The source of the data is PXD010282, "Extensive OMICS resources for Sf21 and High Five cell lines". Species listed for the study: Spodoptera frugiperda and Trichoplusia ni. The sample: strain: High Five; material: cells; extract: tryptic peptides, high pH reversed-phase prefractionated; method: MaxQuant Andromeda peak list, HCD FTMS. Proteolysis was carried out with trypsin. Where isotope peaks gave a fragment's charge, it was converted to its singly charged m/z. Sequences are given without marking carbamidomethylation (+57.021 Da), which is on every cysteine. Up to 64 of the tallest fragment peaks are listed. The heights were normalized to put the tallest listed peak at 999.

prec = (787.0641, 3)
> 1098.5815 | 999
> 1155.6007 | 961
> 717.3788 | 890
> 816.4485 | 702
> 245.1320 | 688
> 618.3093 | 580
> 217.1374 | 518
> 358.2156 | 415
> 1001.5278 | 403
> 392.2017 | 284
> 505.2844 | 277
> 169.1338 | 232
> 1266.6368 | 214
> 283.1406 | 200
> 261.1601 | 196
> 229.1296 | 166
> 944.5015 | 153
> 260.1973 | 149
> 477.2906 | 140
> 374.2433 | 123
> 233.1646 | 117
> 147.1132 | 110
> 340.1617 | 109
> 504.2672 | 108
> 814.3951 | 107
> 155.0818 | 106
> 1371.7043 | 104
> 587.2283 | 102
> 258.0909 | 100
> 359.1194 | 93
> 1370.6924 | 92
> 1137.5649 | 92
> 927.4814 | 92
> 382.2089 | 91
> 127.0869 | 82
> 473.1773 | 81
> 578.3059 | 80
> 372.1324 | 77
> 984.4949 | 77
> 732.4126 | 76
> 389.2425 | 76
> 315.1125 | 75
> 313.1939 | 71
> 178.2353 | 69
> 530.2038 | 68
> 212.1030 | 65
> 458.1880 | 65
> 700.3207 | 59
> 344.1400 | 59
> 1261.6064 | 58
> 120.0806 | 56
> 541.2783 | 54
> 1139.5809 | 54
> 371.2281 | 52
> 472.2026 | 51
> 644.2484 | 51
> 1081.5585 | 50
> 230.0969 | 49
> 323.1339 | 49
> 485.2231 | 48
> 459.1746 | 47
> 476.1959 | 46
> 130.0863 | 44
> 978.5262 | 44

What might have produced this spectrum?
IMLFLGGPCSQGPGQVVNDELK, secure

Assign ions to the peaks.
1098.5815,y10
1155.6007,y11
717.3788,y6
816.4485,y7
245.1320,b2
618.3093,y5
217.1374,a2
358.2156,b3
1001.5278,y9
392.2017,int(MLF)
505.2844,b4
1266.6368,y12-NH3
283.1406,int(QGP)
261.1601,int(LF)
944.5015,y8
260.1973,y2
477.2906,a4
374.2433,int(LFL)
233.1646,int(LF-CO)
147.1132,y1
340.1617,int(QGPG)
504.2672,y4
814.3951,y15(2+)
155.0818,int(GP)
1371.7043,y13 13C
258.0909,int(PC)
359.1194,int(NDE)
1370.6924,y13
927.4814,y8-NH3
382.2089,int(PGQV)
127.0869,int(GP-CO)
578.3059,y11(2+)
372.1324,int(GGPC)
984.4949,y9-NH3
732.4126,b7
389.2425,y3
315.1125,int(GPC)
530.2038,int(PCSQG)
212.1030,int(GGP)
458.1880,int(VNDE)
1261.6064,b12
120.0806,imm F
541.2783,y10-NH3(2+)
371.2281,y3-H2O
472.2026,int(NDEL)
1081.5585,y10-NH3
230.0969,int(PC-CO)
130.0863,y1-NH3

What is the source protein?
Protein transport protein SEC23 (LOC118275263, A0A9R0DQI1, Spodoptera frugiperda), residues 287 to 308 (other genes whose proteins hold it: 2).

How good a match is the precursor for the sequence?
The calculated m/z equals 787.0643; accordingly, the error equals -0.3 ppm.

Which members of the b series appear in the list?
b2, b3, b4, b7 and b12.

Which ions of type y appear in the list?
y1, y2, y3, y4, y5, y6, y7, y8, y9, y10, y11, y13 and y15.